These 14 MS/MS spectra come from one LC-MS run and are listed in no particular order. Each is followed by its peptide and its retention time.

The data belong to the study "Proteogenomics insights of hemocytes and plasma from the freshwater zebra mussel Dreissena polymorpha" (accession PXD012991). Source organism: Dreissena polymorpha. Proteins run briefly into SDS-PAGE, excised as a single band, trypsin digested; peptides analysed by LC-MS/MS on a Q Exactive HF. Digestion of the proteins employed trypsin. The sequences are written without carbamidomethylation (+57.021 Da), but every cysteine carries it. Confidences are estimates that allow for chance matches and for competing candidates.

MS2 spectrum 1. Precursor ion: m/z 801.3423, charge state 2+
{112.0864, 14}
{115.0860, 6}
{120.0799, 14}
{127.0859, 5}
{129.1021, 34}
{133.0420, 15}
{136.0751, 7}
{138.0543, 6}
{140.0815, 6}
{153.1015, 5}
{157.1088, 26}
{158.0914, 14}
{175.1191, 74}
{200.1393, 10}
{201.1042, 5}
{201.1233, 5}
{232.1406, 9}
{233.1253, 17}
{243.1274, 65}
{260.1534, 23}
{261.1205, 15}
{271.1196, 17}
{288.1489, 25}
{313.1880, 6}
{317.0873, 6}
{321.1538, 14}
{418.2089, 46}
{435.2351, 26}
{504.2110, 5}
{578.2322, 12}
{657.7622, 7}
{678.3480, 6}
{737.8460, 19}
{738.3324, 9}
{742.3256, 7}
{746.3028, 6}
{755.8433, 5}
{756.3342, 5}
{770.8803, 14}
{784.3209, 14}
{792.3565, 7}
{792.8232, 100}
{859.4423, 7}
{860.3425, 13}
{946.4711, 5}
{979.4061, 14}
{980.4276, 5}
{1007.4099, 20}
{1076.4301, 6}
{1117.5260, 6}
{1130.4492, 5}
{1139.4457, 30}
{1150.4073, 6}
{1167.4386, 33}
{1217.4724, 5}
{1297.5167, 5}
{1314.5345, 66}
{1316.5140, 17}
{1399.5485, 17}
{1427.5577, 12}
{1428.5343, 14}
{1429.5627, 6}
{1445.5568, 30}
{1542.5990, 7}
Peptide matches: {"RMPSNCNFCPYR": "99%"}
Peak labels: imm. R-NH3 (112.0864) | imm. F (120.0799) | imm. C(cam) (133.0420) | imm. Y (136.0751) | y1-H2O (157.1088) | y1-NH3 (158.0914) | y1 (175.1191) | internal PY-CO (233.1253) | a2 (260.1534) | internal PY (261.1205) | b2-NH3 (271.1196) | b2 (288.1489) | y2-NH3 (321.1538) | y3-NH3 (418.2089) | y3 (435.2351) | b8++ (504.2110) | y4-NH3 (578.2322) | y10++ (657.7622) | y5 (742.3256) | b6 (746.3028) | prec-NH3++ (792.8232) | b7 (860.3425) | b8 (1007.4099) | y8 (1130.4492) | a9 (1139.4457) | b9-NH3 (1150.4073) | b9 (1167.4386) | y9 (1217.4724) | y10-NH3 (1297.5167) | y10 (1314.5345) | b11 (1427.5577) | y11-NH3 (1428.5343) | y11 (1445.5568)
Retention time: 34.8 min

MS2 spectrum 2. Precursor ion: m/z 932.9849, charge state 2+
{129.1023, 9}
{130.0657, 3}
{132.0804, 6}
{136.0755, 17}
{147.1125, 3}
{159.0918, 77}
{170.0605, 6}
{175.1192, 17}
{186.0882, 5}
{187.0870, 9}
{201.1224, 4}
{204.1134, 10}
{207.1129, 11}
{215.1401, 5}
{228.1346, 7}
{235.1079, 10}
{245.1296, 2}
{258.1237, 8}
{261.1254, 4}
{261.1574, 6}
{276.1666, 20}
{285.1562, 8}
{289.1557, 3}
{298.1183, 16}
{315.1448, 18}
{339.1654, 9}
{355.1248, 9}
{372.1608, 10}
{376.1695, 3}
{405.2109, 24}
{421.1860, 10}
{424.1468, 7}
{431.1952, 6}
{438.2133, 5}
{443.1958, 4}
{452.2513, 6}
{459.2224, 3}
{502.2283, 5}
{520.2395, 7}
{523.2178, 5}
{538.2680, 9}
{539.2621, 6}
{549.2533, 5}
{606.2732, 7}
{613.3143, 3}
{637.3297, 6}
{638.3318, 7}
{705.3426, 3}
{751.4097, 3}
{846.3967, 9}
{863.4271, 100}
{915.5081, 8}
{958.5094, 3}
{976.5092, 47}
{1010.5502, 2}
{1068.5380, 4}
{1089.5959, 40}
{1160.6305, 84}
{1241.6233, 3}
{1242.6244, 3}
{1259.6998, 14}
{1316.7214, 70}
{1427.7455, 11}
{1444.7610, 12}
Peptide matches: {"YAWQGVALLPFVDETR": "99%"}
Peak labels: imm. Y (136.0755) | imm. W (159.0918) | y1 (175.1192) | internal QG (186.0882) | a2 (207.1129) | internal GVA (228.1346) | b2 (235.1079) | internal PF (245.1296) | internal AW (258.1237) | y2 (276.1666) | internal QGV (285.1562) | internal WQ (315.1448) | y3 (405.2109) | b3 (421.1860) | internal PFVD (459.2224) | y4-H2O (502.2283) | y4 (520.2395) | b5 (606.2732) | b6 (705.3426) | y7-NH3 (846.3967) | y7 (863.4271) | y8-H2O (958.5094) | y8 (976.5092) | y9 (1089.5959) | y10 (1160.6305) | y11 (1259.6998) | y12 (1316.7214) | y13-NH3 (1427.7455)
Retention time: 85.3 min

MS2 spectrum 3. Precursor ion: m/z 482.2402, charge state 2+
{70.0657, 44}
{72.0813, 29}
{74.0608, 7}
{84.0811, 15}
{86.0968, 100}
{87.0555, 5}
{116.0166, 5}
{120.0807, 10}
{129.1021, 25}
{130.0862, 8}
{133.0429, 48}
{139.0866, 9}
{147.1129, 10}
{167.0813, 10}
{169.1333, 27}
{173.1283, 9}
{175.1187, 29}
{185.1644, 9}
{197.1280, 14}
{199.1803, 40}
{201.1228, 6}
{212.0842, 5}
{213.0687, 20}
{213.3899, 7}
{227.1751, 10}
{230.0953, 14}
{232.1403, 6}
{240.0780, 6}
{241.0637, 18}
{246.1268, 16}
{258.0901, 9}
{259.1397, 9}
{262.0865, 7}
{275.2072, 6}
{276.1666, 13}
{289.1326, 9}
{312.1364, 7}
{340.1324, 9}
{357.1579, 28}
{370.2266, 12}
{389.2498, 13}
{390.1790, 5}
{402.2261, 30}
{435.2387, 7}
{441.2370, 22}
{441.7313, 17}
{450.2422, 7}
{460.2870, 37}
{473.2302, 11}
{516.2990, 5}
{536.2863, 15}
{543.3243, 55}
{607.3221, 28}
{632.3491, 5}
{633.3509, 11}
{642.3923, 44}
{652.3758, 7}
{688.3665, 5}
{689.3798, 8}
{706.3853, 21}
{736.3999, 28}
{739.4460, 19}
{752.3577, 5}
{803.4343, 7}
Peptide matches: {"CPVM[Oxidation]AITR": "99%"}
Peak labels: imm. P (70.0657) | imm. V (72.0813) | imm. T (74.0608) | imm. L/I (86.0968) | a1 (133.0429) | internal PV-CO (169.1333) | y1 (175.1187) | internal PV (197.1280) | a2 (230.0953) | b2-H2O (240.0780) | b2 (258.0901) | y2-NH3 (259.1397) | y2 (276.1666) | b3 (357.1579) | y7-CH4SO++ (370.2266) | y3 (389.2498) | y7++ (402.2261) | prec-CH4SO++ (450.2422) | y4 (460.2870) | prec-H2O++ (473.2302) | y5-CH4SO (543.3243) | y5 (607.3221) | y6-CH4SO (642.3923) | y6 (706.3853) | y7-CH4SO (739.4460)
Retention time: 27.3 min

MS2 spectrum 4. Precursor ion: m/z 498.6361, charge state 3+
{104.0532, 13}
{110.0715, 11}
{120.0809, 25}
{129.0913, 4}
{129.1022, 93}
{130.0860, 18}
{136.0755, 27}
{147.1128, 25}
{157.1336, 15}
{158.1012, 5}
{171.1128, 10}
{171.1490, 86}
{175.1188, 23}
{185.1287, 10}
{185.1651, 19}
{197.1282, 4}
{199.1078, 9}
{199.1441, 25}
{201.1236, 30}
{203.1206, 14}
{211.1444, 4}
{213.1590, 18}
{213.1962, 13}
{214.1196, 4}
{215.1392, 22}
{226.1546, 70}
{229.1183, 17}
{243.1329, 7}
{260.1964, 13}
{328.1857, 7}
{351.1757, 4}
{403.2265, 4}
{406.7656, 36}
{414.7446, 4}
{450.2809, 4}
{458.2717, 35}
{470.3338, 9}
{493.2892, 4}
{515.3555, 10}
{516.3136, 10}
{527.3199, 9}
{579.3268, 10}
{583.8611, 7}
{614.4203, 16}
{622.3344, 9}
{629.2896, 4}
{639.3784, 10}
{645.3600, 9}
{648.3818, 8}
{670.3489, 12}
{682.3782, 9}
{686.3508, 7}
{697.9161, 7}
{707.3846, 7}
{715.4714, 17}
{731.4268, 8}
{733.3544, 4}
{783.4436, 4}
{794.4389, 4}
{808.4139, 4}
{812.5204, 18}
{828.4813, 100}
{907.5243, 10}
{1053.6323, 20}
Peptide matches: {"VVELPKPSSSPLLK": "99%"}
Peak labels: y1-H2O (129.1022) | y1-NH3 (130.0860) | y1 (147.1128) | a2 (171.1490) | b2 (199.1441) | y2 (260.1964) | b3 (328.1857) | y8++ (414.7446) | y4 (470.3338) | y10++ (527.3199) | y11++ (583.8611) | y12-H2O++ (639.3784) | y12++ (648.3818) | y13++ (697.9161) | y7 (731.4268) | y8 (828.4813) | y10 (1053.6323)
Retention time: 52.8 min

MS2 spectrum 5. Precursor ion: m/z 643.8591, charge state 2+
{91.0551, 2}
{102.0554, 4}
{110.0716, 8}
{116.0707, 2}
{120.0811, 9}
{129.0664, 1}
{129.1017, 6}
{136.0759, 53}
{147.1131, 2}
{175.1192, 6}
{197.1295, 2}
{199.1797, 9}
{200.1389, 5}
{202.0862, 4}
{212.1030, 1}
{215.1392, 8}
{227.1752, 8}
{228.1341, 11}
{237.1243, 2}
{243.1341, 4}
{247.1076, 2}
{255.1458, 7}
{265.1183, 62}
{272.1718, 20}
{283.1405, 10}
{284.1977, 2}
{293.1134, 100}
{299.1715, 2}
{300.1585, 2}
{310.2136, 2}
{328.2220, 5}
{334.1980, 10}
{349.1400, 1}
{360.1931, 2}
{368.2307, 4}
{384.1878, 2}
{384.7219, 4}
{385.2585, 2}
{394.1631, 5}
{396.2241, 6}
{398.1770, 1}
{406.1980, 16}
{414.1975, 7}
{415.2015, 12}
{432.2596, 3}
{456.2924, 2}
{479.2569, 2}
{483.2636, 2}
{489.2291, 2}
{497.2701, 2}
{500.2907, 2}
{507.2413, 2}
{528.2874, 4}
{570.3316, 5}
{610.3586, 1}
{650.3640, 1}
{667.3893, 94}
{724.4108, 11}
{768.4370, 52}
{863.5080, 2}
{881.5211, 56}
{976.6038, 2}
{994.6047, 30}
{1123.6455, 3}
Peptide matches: {"YEILTPNAIPR": "99%"}
Peak labels: imm. E (102.0554) | imm. Y (136.0759) | y1 (175.1192) | internal LT-H2O (197.1295) | internal IL-CO (199.1797) | internal PN (212.1030) | internal LT (215.1392) | internal IL (227.1752) | internal EI (243.1341) | y2-NH3 (255.1458) | a2 (265.1183) | y2 (272.1718) | internal PNA (283.1405) | b2 (293.1134) | internal NAI (299.1715) | internal ILT-H2O (310.2136) | internal ILT (328.2220) | y6++ (334.1980) | y3-NH3 (368.2307) | internal TPNA (384.1878) | y7++ (384.7219) | y3 (385.2585) | internal PNAI (396.2241) | b3 (406.1980) | y8-H2O++ (432.2596) | y4 (456.2924) | y5 (570.3316) | y6-NH3 (650.3640) | y6 (667.3893) | y7 (768.4370) | y8-H2O (863.5080) | y8 (881.5211) | y9 (994.6047) | y10 (1123.6455)
Retention time: 62.2 min

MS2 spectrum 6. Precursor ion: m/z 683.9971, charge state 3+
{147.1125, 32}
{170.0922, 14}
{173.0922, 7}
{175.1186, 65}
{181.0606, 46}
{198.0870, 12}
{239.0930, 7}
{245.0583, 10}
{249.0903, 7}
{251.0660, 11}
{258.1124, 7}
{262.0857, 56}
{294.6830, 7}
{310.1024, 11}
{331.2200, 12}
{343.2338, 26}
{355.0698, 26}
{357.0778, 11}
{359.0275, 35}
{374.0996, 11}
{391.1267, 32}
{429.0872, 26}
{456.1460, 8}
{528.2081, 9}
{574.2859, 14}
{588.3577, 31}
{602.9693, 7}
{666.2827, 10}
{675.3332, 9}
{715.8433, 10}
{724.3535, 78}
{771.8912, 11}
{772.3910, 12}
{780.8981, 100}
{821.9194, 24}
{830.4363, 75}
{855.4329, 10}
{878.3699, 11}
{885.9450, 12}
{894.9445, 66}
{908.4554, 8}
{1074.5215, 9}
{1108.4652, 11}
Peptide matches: {"NM[Oxidation]EVISNVSYHGDKERR": "99%"}
Peak labels: y1 (175.1186) | b2-CH4SO (198.0870) | b2-NH3 (245.0583) | b2 (262.0857) | y4++ (294.6830) | y2 (331.2200) | b3-NH3 (374.0996) | b3 (391.1267) | y9++ (574.2859) | y4 (588.3577) | y12-NH3++ (715.8433) | y12++ (724.3535) | y13-H2O++ (771.8912) | y13-NH3++ (772.3910) | y13++ (780.8981) | y14-NH3++ (821.9194) | y14++ (830.4363) | y15-H2O++ (885.9450) | y15++ (894.9445)
Retention time: 22.0 min

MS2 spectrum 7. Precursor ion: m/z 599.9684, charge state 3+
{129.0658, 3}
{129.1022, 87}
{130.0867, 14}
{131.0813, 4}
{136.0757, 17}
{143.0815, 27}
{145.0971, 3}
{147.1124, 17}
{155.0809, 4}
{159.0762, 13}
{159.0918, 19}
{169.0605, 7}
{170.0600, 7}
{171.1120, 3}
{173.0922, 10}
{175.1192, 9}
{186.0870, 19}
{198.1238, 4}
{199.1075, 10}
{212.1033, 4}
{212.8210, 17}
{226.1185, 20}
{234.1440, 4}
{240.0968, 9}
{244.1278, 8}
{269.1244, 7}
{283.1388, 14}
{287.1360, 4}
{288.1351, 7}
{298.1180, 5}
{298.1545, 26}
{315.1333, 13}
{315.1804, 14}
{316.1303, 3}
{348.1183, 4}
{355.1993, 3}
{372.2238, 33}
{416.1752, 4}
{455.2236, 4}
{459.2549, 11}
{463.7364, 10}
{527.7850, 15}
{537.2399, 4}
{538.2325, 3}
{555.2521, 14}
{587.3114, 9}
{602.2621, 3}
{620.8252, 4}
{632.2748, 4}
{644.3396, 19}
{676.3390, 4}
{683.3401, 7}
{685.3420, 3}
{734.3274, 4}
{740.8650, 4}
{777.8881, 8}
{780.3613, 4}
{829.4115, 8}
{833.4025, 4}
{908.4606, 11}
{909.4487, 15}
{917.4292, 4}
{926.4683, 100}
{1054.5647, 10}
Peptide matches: {"AATGQEWKPGQGGASPQK": "99%"}
Peak labels: internal GA (129.0658) | y1-H2O (129.1022) | y1-NH3 (130.0867) | internal TG-CO (131.0813) | b2 (143.0815) | internal AT-CO (145.0971) | y1 (147.1124) | internal PG (155.0809) | internal TG (159.0762) | imm. W (159.0918) | internal AT (173.0922) | internal GQ (186.0870) | b3-H2O (226.1185) | b3 (244.1278) | internal TGQ-H2O (269.1244) | b4-H2O (283.1388) | internal TGQ (287.1360) | internal EW-CO (288.1351) | internal EW-H2O (298.1180) | internal WK (315.1804) | internal EW (316.1303) | y3-NH3 (355.1993) | y3 (372.2238) | internal TGQE (416.1752) | y10-NH3++ (455.2236) | y4 (459.2549) | y10++ (463.7364) | y11++ (527.7850) | y6 (587.3114) | y12++ (620.8252) | y7 (644.3396) | y13-H2O++ (676.3390) | y13++ (685.3420) | y14-NH3++ (740.8650) | y15++ (777.8881) | y9 (829.4115) | y10-H2O (908.4606) | y10-NH3 (909.4487) | y10 (926.4683) | y11 (1054.5647)
Retention time: 23.3 min

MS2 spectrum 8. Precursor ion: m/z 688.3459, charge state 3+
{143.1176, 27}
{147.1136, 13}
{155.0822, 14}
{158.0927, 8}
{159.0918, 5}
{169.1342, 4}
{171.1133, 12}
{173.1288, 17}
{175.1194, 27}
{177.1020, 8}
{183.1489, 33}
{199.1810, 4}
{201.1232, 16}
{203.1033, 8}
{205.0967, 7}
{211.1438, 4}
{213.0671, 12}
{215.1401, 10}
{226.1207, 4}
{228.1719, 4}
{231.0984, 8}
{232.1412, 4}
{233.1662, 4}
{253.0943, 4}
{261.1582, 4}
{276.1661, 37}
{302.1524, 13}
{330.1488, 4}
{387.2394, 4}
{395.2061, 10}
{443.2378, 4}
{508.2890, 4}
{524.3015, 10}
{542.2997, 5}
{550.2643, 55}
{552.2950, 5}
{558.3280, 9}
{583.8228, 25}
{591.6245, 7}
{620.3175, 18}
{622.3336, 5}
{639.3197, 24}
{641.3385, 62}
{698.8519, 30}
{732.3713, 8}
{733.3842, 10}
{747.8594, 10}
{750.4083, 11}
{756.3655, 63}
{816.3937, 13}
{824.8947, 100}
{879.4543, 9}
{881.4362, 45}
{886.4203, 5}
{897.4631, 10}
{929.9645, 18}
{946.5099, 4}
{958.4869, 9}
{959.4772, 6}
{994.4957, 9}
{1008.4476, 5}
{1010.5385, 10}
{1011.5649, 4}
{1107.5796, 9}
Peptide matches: {"FGPLHDDDRIFQNLYGR": "90%"}
Peak labels: internal GP (155.0822) | y1-NH3 (158.0927) | y1 (175.1194) | a2 (177.1020) | internal PL-CO (183.1489) | b2 (205.0967) | internal PL (211.1438) | y2 (232.1412) | internal IF-CO (233.1662) | internal HD (253.0943) | internal IF (261.1582) | b3 (302.1524) | y3 (395.2061) | y4 (508.2890) | a5 (524.3015) | b5 (552.2950) | y9++ (583.8228) | y5 (622.3336) | y16+++ (639.3197) | y10++ (641.3385) | y11++ (698.8519) | y12-NH3++ (747.8594) | y12++ (756.3655) | y13-NH3++ (816.3937) | y13++ (824.8947) | y14++ (881.4362) | y7 (897.4631) | y15++ (929.9645) | y16++ (958.4869) | y8 (1010.5385)
Retention time: 65.9 min

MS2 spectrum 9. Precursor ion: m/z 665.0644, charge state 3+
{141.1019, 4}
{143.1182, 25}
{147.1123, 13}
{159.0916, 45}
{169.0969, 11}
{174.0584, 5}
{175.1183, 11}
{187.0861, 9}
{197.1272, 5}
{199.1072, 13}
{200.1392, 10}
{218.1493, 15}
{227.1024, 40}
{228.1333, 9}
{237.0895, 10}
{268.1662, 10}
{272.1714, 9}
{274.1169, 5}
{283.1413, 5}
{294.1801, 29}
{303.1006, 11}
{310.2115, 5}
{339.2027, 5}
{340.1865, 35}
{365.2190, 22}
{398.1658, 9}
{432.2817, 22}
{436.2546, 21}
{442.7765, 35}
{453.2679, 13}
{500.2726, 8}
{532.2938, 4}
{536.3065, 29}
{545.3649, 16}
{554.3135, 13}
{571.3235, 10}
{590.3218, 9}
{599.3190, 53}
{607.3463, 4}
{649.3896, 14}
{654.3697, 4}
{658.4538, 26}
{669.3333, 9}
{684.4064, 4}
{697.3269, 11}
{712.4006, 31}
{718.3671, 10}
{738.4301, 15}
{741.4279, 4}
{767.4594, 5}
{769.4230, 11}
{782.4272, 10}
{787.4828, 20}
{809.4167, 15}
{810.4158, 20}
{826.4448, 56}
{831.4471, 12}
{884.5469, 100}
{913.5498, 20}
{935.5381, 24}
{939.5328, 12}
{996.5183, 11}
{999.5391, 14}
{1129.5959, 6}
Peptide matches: {"GLPPVAAYLNIPEIITIAK": "99%"}
Peak labels: a2 (143.1182) | y1 (147.1123) | y2-H2O (200.1392) | y2 (218.1493) | b3 (268.1662) | internal PPV (294.1801) | internal IPE (340.1865) | b4 (365.2190) | y4 (432.2817) | internal PPVAA (436.2546) | y8++ (442.7765) | internal IPEI (453.2679) | y5 (545.3649) | internal PPVAAY (599.3190) | y6 (658.4538) | a8 (741.4279) | b8 (769.4230) | y7 (787.4828) | y8 (884.5469)
Looks chimeric with: IPQGDWIWPAIWM[Oxidation]LPR (3+, m/z 665.68): y1 (175.1183) | y2 (272.1714) | b3 (339.2027) | y4 (532.2938) | b6 (697.3269) | y5 (718.3671) | b7 (810.4158) | y8 (999.5391)
Retention time: 89.4 min

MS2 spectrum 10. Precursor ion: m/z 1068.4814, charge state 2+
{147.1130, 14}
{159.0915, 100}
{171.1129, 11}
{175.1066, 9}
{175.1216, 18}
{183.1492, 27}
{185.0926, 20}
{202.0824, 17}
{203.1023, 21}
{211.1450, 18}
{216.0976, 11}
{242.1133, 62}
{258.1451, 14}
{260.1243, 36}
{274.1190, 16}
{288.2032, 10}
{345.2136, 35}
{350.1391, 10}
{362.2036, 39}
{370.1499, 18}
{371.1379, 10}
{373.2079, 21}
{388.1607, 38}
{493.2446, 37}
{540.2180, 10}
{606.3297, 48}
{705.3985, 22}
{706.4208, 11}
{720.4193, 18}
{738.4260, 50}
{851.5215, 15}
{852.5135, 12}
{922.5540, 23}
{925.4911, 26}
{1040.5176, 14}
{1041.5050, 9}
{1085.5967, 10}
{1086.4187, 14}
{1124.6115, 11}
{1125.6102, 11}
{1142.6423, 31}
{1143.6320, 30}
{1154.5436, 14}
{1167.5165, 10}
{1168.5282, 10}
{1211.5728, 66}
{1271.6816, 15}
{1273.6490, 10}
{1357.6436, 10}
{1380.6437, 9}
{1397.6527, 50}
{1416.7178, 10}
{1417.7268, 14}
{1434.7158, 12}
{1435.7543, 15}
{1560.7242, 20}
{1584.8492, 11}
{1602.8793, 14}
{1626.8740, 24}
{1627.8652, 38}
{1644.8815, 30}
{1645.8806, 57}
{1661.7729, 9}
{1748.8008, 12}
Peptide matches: {"NSWSTYWGNDGYVLMSQK": "99%"}
Peak labels: y1 (147.1130) | imm. W (159.0915) | b2 (202.0824) | internal SQ (216.0976) | y2-NH3 (258.1451) | internal SW (274.1190) | y3 (362.2036) | b3-H2O (370.1499) | b3-NH3 (371.1379) | b3 (388.1607) | y4 (493.2446) | y5 (606.3297) | y6 (705.3985) | y8 (925.4911) | y9 (1040.5176) | y10 (1154.5436) | y11 (1211.5728) | y12 (1397.6527) | y13 (1560.7242) | y14 (1661.7729) | y15 (1748.8008)
Retention time: 77.0 min

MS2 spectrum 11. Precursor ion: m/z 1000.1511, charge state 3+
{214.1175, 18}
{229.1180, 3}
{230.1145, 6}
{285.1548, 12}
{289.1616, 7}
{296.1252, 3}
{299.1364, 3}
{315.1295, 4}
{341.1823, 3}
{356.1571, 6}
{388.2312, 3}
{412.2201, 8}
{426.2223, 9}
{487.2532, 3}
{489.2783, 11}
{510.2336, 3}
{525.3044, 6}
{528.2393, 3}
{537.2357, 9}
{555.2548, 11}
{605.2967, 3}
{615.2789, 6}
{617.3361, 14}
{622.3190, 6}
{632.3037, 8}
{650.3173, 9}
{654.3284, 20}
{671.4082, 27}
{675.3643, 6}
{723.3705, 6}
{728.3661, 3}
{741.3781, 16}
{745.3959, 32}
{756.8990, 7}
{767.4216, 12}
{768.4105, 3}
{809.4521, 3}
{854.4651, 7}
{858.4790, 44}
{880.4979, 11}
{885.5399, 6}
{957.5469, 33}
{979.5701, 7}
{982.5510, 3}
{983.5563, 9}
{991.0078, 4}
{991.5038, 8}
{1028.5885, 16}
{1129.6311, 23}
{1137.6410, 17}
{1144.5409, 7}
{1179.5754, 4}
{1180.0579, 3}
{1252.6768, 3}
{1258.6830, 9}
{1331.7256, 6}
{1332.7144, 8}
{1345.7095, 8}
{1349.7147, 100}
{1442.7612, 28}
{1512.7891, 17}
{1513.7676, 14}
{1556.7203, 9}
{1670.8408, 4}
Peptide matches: {"VNAQDLADEDKENNPSETAVLQQTVNR": "99%"}
Peak labels: b2 (214.1175) | b3 (285.1548) | y2 (289.1616) | internal NPS (299.1364) | internal AQD (315.1295) | y3 (388.2312) | y4 (489.2783) | b5-H2O (510.2336) | b5 (528.2393) | y5 (617.3361) | y6-NH3 (728.3661) | y6 (745.3959) | y7 (858.4790) | y8 (957.5469) | y9 (1028.5885) | y10 (1129.6311) | y21++ (1179.5754) | y11 (1258.6830) | y12 (1345.7095) | y13 (1442.7612) | y15 (1670.8408)
Retention time: 54.5 min

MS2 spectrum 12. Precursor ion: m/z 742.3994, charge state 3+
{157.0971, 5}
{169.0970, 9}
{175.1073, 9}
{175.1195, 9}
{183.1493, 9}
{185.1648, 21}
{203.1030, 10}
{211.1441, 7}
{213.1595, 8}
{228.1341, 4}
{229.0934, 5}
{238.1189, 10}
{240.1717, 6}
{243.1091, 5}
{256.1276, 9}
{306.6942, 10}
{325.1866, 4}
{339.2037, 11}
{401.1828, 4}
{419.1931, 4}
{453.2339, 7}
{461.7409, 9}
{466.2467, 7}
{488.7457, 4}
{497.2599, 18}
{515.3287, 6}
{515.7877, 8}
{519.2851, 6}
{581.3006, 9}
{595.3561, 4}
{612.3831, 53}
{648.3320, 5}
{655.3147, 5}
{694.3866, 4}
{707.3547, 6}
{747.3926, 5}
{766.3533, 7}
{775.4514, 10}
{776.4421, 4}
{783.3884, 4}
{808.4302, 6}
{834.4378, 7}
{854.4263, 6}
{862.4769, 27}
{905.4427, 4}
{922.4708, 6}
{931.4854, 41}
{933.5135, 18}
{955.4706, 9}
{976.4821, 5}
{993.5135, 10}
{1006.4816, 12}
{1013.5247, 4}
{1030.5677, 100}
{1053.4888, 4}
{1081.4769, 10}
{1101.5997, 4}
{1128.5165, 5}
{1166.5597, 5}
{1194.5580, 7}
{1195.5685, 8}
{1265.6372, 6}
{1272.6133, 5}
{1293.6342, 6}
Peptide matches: {"TTPLQNQLNNAPASYPGGLLR": "90%"}
Peak labels: internal AP (169.0970) | a2 (175.1073) | y1 (175.1195) | internal PL-CO (183.1493) | b2 (203.1030) | internal PL (211.1441) | internal LN (228.1341) | internal NN (229.0934) | internal PAS-H2O (238.1189) | internal QN (243.1091) | internal PAS (256.1276) | y6++ (306.6942) | internal PGGL (325.1866) | internal PLQ (339.2037) | internal PASY (419.1931) | y5 (515.3287) | y10++ (515.7877) | internal PLQNQ (581.3006) | y6-NH3 (595.3561) | y6 (612.3831) | internal PLQNQL (694.3866) | y7 (775.4514) | y16-NH3++ (834.4378) | y8 (862.4769) | y9 (933.5135) | y10 (1030.5677) | y11 (1101.5997)
Looks chimeric with: VLGPYTFSIGDTSK (2+, m/z 742.89): b2 (213.1595) | y7 (707.3547) | y8 (854.4263) | y9 (955.4706) | y12 (1272.6133)
Retention time: 69.5 min

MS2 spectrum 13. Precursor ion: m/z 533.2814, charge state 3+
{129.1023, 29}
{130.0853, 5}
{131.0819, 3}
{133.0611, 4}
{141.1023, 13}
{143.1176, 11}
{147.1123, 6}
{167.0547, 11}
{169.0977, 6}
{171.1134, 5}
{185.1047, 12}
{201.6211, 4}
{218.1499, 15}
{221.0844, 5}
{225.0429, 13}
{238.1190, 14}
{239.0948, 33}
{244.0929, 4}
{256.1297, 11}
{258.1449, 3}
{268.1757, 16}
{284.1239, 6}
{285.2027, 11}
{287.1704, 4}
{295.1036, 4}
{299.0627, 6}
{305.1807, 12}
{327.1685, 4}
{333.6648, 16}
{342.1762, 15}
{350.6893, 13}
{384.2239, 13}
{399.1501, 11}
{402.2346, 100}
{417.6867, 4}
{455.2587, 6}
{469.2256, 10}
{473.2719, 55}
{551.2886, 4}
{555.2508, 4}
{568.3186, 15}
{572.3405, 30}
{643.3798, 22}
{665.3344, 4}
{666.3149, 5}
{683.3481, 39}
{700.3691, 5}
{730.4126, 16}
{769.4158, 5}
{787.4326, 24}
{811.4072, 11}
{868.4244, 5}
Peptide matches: {"KRPADDQGSAVAPSAK": "99%"}
Peak labels: y1-H2O (129.1023) | y1-NH3 (130.0853) | internal PA-CO (141.1023) | internal AV-CO (143.1176) | y1 (147.1123) | internal PA (169.0977) | internal AV (171.1134) | y4++ (201.6211) | y2 (218.1499) | internal APS-H2O (238.1190) | internal DQ (244.0929) | internal APS (256.1297) | internal SAV (258.1449) | b2-NH3 (268.1757) | internal PAD (284.1239) | b2 (285.2027) | y3-H2O (287.1704) | y3 (305.1807) | internal APSA (327.1685) | b6-NH3++ (333.6648) | b6++ (342.1762) | y4-H2O (384.2239) | internal PADD (399.1501) | y4 (402.2346) | y5-H2O (455.2587) | b9-H2O++ (469.2256) | y5 (473.2719) | b5-NH3 (551.2886) | b5 (568.3186) | y6 (572.3405) | y7 (643.3798) | b6-H2O (665.3344) | b6-NH3 (666.3149) | b6 (683.3481) | y8 (730.4126) | y9-H2O (769.4158) | y9 (787.4326) | b7 (811.4072) | b8 (868.4244)
Retention time: 12.3 min

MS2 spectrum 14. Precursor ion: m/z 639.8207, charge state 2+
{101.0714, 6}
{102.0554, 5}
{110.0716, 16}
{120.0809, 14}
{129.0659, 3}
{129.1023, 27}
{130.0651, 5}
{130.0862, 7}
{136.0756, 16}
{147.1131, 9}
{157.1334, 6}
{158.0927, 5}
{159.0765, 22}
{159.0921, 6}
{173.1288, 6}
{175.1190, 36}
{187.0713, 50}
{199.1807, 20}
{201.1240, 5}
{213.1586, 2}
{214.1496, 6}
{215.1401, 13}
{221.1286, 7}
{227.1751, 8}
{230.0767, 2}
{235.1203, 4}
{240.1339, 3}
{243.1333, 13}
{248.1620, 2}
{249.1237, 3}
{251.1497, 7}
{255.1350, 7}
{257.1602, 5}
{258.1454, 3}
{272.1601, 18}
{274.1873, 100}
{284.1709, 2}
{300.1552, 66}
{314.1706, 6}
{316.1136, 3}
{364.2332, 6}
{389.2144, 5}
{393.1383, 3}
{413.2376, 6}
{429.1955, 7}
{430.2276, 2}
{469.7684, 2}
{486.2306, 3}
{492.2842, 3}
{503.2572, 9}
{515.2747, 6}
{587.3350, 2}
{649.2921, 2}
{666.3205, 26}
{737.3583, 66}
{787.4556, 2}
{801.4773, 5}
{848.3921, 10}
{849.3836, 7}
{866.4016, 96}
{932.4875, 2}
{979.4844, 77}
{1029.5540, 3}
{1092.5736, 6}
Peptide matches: {"DAIIEAYNDVR": "99%"}
Peak labels: imm. E (102.0554) | imm. Y (136.0756) | y1-NH3 (158.0927) | a2 (159.0765) | y1 (175.1190) | b2 (187.0713) | internal II-CO (199.1807) | internal IE-CO (215.1401) | internal II (227.1751) | internal ND (230.0767) | internal IE (243.1333) | y2-NH3 (257.1602) | a3 (272.1601) | y2 (274.1873) | b3 (300.1552) | internal IEA (314.1706) | y3 (389.2144) | internal YND (393.1383) | b4 (413.2376) | y4-NH3 (486.2306) | y4 (503.2572) | y5-NH3 (649.2921) | y5 (666.3205) | y6 (737.3583) | y7-H2O (848.3921) | y7 (866.4016) | y8 (979.4844) | y9 (1092.5736)
Retention time: 58.9 min